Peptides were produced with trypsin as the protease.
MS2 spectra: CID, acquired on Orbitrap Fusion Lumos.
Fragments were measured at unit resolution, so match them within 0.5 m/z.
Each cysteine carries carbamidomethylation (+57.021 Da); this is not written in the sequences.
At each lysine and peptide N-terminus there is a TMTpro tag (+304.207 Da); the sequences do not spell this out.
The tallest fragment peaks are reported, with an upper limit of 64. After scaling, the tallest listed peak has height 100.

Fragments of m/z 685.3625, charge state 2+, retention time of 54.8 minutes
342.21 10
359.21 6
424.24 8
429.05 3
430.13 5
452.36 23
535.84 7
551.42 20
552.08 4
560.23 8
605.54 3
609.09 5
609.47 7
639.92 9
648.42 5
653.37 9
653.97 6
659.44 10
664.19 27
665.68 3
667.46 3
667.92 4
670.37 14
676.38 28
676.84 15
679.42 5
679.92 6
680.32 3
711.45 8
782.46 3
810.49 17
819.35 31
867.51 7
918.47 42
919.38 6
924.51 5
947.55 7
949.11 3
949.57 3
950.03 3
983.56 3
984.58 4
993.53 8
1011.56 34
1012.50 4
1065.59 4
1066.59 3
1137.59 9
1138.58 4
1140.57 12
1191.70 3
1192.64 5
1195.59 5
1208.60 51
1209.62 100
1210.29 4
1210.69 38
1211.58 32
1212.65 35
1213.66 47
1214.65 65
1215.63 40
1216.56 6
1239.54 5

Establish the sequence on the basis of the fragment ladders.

Precursor neutral mass is 1368.710 Da (m/z 685.3625, charge state 2+).

y-ion series, C-terminus onward, starting at 19.018 (water plus a proton):
y? 359.21: +340.19 = an unread stretch
y? 560.23: +201.02 = possibly N + S
y? 659.44: +99.21 = V
y? 819.35: +159.91 = C(+57.02)
y? 918.47: +99.12 = V
From the end of the y ladder to the whole peptide (MH+): 451.25 = F with the terminal +304.21

The b-ion series, read from the N-terminus, with a start of 1.007 (one proton):
b1 452.36: +451.35 = F with the terminal +304.21
b2 551.42: +99.06 = V
b3 711.45: +160.03 = C(+57.02)
b4 810.49: +99.04 = V
b5 867.51: +57.02 = G
b6 924.51: +57.00 = G
b7 1011.56: +87.05 = S
b9 1195.59: +184.03 = possibly A + L/I, or P + S
Step from the last b ion to MH+ less water: 156.12 = R

That gives FVCVGGS<gap 184.03>R; these steps do not settle the rest.

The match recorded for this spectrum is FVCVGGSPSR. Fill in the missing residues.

184.03 = PS (calculated 184.085)
Its calculated mass is 1368.714 Da, and the precursor gives 1368.710.

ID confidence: confident, 99%
Peak labels:
m/z 342.21: y3-NH3
m/z 359.21: y3
m/z 424.24: a1
m/z 452.36: b1
m/z 551.42: b2
m/z 560.23: y6
m/z 659.44: y7
m/z 676.38: precursor-H2O++
m/z 711.45: b3
m/z 782.46: a4
m/z 810.49: b4
m/z 819.35: y8
m/z 867.51: b5
m/z 918.47: y9
m/z 919.38: y9 isotope
m/z 924.51: b6
m/z 983.56: a7
m/z 993.53: b7-H2O
m/z 1011.56: b7
m/z 1012.50: b7 isotope
m/z 1195.59: b9